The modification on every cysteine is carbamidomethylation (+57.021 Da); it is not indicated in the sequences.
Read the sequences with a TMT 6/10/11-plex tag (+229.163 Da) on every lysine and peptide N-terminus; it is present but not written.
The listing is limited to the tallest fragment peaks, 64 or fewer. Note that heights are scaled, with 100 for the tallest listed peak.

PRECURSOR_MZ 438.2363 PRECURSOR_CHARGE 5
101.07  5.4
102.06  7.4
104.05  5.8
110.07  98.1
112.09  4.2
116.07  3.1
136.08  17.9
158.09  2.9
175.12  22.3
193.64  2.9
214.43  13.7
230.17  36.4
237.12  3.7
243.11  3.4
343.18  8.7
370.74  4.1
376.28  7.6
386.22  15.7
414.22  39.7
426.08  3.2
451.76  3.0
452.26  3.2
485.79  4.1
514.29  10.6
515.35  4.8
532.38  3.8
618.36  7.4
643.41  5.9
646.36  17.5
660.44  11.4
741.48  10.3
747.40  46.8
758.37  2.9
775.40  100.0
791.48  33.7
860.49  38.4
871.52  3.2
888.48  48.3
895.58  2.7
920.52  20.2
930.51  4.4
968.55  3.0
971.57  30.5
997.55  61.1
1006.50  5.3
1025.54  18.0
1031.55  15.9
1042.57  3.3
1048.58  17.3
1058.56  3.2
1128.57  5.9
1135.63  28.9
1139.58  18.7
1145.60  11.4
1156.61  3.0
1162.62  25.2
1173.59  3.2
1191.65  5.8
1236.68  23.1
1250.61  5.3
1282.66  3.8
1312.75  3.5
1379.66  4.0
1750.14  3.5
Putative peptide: RMEELHNQEMQKR
Confidence: 99%
Alternative assignments: none in contention
PTMs: only the fixed ones | Theoretical neutral mass: 2186.1454 Da | Error: -0.1 ppm | Matched intensity: 72% | Bonds covered: 11 of 12 | Source protein: Splicing factor, proline- and glutamine-rich (SFPQ, P23246) | Residues: 548-560 | Species: Homo sapiens | Observed mass: 2186.145 Da | Order not shown by the fragments: M2-E3
Peak annotations:
  101.07 Q immonium
  102.06 E immonium
  104.05 M immonium
  110.07 H immonium
  112.09 R-NH3 immonium
  158.09 y1-NH3
  175.12 y1
  193.64 b1^2
  230.17 tag ion
  243.11 internal NQ
  451.76 y5-H2O^2
  452.26 y5-H2O^2+i
  515.35 y2-NH3
  532.38 y2
  618.36 a3
  643.41 y3-NH3
  646.36 b3
  660.44 y3
  747.40 a4
  758.37 b4-NH3
  775.40 b4
  791.48 y4
  860.49 a5
  888.48 b5
  920.52 y5
  997.55 a6
  1025.54 b6
  1031.55 y6-NH3
  1048.58 y6
  1139.58 b7
  1145.60 y7-NH3
  1162.62 y7
  1250.61 b8-NH3
  1282.66 y8-NH3
  1379.66 b9-NH3

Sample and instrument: The sample was prepared from Homo sapiens. The sample: strain: iPSC line with NKX2-1 GFP and SFTPC tdTomato reporters; material: iPSC-derived alveolar epithelial type 2 cells; genotype: doxycycline-inducible KRAS G12D in AAVS1; extract: whole proteome; tmt mix: doxycycline vs vehicle. The proteins underwent trypsin digestion. The peptides were measured on Q Exactive HF-X. Peaks come from MaxQuant's processed lists, in which most multiply charged fragments are given as 1+.